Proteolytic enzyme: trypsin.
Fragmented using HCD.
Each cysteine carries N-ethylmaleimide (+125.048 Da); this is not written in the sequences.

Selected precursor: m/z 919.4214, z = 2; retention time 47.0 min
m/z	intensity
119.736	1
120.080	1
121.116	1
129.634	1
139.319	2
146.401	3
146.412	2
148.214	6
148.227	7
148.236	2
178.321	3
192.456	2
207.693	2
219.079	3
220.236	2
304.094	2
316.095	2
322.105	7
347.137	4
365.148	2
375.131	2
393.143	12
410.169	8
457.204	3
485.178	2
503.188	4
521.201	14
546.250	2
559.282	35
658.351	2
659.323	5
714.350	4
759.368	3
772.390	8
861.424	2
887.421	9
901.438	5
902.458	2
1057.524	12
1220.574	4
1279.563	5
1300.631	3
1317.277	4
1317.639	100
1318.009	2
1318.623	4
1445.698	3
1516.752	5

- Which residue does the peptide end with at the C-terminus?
  Arginine, R.

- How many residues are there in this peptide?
  Number of residues: 17.

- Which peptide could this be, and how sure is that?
  SSM[+15.9949]AQPYGLDNVPGTER
Confidence: 99%

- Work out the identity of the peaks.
  m/z 219.08: int M[+15.9949]A
m/z 304.09: b3-18
m/z 322.11: b3
m/z 347.14: int M[+15.9949]AQ
m/z 365.15: a4
m/z 375.13: b4-18
m/z 393.14: b4
m/z 457.20: b5-64
m/z 503.19: b5-18
m/z 521.20: b5
m/z 559.28: y5
m/z 658.35: y6
m/z 659.32: y12^2
m/z 714.35: y13-18^2
m/z 772.39: y7
m/z 887.42: y8
m/z 1057.52: y10
m/z 1279.56: b12
m/z 1317.64: y12
m/z 1445.70: y13

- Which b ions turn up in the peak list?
  b3, b4, b5 and b12.

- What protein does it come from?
  Kinetochore protein NDC80 (FGENESH: predicted gene_3.484, A0A0K3CC27, Rhodotorula toruloides), residues 133 to 149.